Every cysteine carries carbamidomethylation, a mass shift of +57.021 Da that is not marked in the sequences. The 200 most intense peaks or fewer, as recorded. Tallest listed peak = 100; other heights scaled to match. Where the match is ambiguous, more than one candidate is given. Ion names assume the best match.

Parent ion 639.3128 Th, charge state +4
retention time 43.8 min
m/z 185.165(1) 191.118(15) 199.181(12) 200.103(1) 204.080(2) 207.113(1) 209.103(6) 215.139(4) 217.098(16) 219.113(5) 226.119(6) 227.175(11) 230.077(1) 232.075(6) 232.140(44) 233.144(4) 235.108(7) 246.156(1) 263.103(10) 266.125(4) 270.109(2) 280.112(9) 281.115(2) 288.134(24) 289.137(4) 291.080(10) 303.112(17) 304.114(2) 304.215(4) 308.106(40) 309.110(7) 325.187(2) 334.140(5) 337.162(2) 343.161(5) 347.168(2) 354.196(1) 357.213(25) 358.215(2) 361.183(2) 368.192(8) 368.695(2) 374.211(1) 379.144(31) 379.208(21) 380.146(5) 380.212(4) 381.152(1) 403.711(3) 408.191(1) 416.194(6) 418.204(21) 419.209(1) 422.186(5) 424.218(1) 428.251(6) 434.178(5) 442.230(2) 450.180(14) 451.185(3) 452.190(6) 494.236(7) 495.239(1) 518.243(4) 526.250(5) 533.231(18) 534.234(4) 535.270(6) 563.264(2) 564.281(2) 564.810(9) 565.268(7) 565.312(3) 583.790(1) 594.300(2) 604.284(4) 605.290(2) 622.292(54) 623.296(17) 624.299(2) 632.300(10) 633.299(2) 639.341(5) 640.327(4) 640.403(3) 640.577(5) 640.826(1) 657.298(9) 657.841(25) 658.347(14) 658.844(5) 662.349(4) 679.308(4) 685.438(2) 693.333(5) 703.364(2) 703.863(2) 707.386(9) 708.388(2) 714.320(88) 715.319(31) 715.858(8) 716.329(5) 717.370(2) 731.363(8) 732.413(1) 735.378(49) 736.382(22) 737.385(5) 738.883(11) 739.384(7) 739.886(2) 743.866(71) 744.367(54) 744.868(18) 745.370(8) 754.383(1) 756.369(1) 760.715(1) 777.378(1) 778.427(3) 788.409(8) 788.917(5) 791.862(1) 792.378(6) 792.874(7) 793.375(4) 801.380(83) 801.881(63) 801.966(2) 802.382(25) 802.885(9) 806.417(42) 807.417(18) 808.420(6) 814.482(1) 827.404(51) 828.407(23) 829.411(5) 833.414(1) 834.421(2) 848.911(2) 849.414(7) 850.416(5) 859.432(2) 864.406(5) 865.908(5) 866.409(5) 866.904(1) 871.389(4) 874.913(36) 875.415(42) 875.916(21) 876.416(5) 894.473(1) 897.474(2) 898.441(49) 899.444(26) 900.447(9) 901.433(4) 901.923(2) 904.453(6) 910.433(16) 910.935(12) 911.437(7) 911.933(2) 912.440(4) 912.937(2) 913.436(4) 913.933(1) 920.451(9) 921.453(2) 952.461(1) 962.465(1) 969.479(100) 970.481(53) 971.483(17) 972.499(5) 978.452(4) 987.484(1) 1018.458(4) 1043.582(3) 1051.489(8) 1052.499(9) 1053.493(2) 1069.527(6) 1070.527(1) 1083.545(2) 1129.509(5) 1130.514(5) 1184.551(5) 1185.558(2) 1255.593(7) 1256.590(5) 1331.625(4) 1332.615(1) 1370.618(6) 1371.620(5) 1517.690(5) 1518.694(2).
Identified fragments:
191.118	internal AF-CO
209.103	b2+
219.113	internal AF
232.140	y2+
233.144	y2+ 13C
235.108	internal FD-CO
263.103	internal FD
266.125	b3+
334.140	internal AFD
337.162	b4+
347.168	y3+
368.192	b8++
368.695	b8++ 13C
381.152	internal HGAD
403.711	b9++
418.204	y4+
419.209	y4+ 13C
434.178	b5-H2O+
442.230	internal QVVD
452.190	b5+
533.231	y5+
534.234	y5+ 13C
563.264	b12++
564.810	y10++
565.268	b6+
565.312	y10++ 13C
594.300	a7+
604.284	b7-H2O+
605.290	b7-H2O+ 13C
622.292	b7+
623.296	b7+ 13C
624.299	b7+ 13C2
632.300	y6+
633.299	y6+ 13C
657.841	y12++
658.347	y12++ 13C
658.844	y12++ 13C2
707.386	a8+
708.388	a8+ 13C
717.370	b8-H2O+
731.363	y7+
735.378	b8+
736.382	b8+ 13C
737.385	b8+ 13C2
743.866	y14++
744.367	y14++ 13C
744.868	y14++ 13C2
745.370	y14++ 13C3
788.409	b9-H2O+
791.862	b16++
792.378	y15-H2O++
792.874	y15-H2O++ 13C
793.375	y15-H2O++ 13C2
801.380	y15++
801.881	y15++ 13C
802.382	y15++ 13C2
802.885	y15++ 13C3
806.417	b9+
807.417	b9+ 13C
808.420	b9+ 13C2
859.432	y8+
865.908	y16-H2O++
866.409	y16-H2O++ 13C
866.904	y16-H2O++ 13C2
874.913	y16++
875.415	y16++ 13C
875.916	y16++ 13C2
876.416	y16++ 13C3
901.433	y17-H2O++
901.923	y17-NH3++
910.433	y17++
910.935	y17++ 13C
911.437	y17++ 13C2
911.933	y17++ 13C3
Suggested sequence: AHGADLGLAFDGDADRLQVVDADGR (99%)
PTMs: none; Formula: C107H168N34O39; Calculated monoisotopic mass: 2553.2208 Da; Precursor mass error: +0.5 ppm; Explained intensity: 49%; Backbone bonds with an ion: 21 of 24; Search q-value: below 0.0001; Organism: Cupriavidus necator; Observed mass: 2553.222 Da

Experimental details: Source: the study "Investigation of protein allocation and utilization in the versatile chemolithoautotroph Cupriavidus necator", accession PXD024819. The sample was taken from Cupriavidus necator H16. Experimental condition: strain: H16 (DSM 428); genome: GCA_000009285.2; material: whole cells; setting: chemostat steady state; medium: minimal medium, ammonium limitation (fructose carbon source); dilution rate: 0.25 per hour. Protease: trypsin. Spectra were recorded on Q Exactive HF using HCD fragmentation.